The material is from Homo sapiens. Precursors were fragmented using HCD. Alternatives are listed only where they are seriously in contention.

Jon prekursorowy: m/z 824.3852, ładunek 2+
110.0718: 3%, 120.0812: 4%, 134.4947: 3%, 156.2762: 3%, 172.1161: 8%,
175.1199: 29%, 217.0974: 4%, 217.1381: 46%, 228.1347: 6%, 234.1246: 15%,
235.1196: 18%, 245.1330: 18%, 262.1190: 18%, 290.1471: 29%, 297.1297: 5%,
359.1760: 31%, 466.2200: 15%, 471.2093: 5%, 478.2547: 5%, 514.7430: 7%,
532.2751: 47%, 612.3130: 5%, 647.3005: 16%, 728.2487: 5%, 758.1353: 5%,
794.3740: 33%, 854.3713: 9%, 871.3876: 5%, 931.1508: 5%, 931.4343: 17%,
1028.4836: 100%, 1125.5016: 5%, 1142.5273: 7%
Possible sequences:
- MINFNPHFDLEDR: confident
PTMs: none
Calculated monoisotopic mass: 1646.7511 Da
Precursor mass error: +2.9 ppm
Intensity explained: 88%
Cleavages seen: 10 of 12
Species: Homo sapiens
Peak identities:
175.1199: y(1)+
290.1471: y(2)+
532.2751: y(4)+
647.3005: y(5)+
794.3740: y(6)+
931.4343: y(7)+
466.2200: y(7)++
1028.4836: y(8)+
514.7430: y(8)++
1142.5273: y(9)+
245.1330: b(2)+
359.1760: b(3)+
1125.5016: y(9)-NH3+
217.1381: a(2)+
228.1347: int. IN
234.1246: int. NF-CO
235.1196: int. PH
262.1190: int. NF
110.0718: immonium H
120.0812: immonium F